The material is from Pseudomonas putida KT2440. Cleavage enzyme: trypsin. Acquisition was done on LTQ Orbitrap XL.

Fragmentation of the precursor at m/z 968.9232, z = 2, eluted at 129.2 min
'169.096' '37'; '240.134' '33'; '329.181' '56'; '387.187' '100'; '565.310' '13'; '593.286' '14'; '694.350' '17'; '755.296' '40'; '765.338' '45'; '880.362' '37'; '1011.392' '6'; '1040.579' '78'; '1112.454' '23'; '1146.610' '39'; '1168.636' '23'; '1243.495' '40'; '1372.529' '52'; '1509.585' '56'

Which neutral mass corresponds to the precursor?
It is 1935.832 Da, since (m/z − 1.00728) × 2 gives that value.

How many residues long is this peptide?
17 residues long.

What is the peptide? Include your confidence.
TVQVHEMTMN[+0.9840]GDVMGMR (very high)

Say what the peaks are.
b3+ = 329.181, b5+ = 565.310, y5+ = 593.286, b6+ = 694.350, y13++ = 755.296, y7+ = 765.338, y8+ = 880.362, y9+ = 1011.392, y10+ = 1112.454, y11+ = 1243.495, y12+ = 1372.529, y13+ = 1509.585

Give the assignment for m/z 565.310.
The peak at m/z 565.310 comes from b5+, that is, the first 5 residues (TVQVH), charge 1+.

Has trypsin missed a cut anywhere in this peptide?
There are none.

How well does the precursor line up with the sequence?
By calculation the m/z is 968.9228, which means an error of +0.4 ppm.